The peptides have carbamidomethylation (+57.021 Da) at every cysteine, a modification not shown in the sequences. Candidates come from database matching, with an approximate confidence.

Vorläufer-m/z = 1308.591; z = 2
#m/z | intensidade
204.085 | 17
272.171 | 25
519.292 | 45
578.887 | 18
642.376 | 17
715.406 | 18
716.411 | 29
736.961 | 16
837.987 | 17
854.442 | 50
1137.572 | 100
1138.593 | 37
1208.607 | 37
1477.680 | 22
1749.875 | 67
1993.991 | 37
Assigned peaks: 272.171: y2 +PR, 642.376: y5 +WAL, 854.442: y7 +PD, 1137.572: y9 +PW, 1208.607: y10 +A, 1749.875: y15, 1993.991: y17 +PF
Candidates:
- DGFGMDPFPDDLTAPWPDWALPR (prob. 90%)
PTMs: none
Elemental formula: C122H166N28O35S
Matched intensity: 60%
Source protein: Heat shock protein beta-8 (Hspb8, G3GU64)
Organism: Cricetulus griseus

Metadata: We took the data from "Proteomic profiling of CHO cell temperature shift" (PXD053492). In terms of species, the sample is from Cricetulus griseus. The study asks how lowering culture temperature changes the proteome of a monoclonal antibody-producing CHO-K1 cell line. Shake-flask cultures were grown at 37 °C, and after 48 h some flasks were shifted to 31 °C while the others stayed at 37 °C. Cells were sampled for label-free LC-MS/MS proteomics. Sample details: strain: CHO-K1 (monoclonal antibody producing); material: cells; medium: SFM-II; treatment: temperature shift to 31 °C. Digestion enzyme: trypsin. Mass spectrometer Orbitrap Eclipse, fragmentation HCD.